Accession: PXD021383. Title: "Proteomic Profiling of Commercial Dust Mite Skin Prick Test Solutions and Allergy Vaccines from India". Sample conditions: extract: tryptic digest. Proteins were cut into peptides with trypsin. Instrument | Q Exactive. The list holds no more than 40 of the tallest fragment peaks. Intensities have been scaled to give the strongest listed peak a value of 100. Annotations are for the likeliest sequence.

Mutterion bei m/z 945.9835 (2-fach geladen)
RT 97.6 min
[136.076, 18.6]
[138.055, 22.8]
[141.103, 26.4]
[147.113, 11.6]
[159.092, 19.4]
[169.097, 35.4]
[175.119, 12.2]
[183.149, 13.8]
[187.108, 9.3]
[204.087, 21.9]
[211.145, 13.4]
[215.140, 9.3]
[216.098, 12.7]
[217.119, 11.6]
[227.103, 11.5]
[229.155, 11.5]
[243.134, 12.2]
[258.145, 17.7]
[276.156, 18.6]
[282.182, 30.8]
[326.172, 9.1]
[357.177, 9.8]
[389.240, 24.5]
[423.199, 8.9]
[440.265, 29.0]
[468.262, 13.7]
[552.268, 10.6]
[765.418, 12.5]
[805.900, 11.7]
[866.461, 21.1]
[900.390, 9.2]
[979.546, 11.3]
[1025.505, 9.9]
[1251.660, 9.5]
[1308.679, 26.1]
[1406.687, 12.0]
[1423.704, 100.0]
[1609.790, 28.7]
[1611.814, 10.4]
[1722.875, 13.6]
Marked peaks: 147.113 [y1 +K]; 276.156 [y2 +E]; 389.240 [y3 +I]; 765.418 [y6 +NYV]; 866.461 [y7 +T]; 979.546 [y8 +I]; 1251.660 [y11 +GSQ]; 1308.679 [y12 +G]; 1423.704 [y13 +N(+0.98)]; 1609.790 [y14 +W]; 1722.875 [y15 +L]; 169.097 [b2 +AP]; 282.182 [b3 +L]; 468.262 [b4 +W]; 1025.505 [b10]; 258.145 [y2-18]; 1406.687 [y13-17]; 141.103 [a2]; 440.265 [a4]; 183.149 [internal PL-28]; 211.145 [internal PL]; 215.140 [internal IT]; 216.098 [internal SQ]; 243.134 [internal IE]; 136.076 [imm. Y]; 159.092 [imm. W]
Match: APLWN(+0.98)GGSQITNYVIEK [99%]
Calculated mass: 1889.9523 Da; Precursor mass error: +0.1 ppm; Matched intensity: 76%; Neutral mass: 1889.952 Da; Order taken from the database: A1-P2, G7-Q9, N12-V14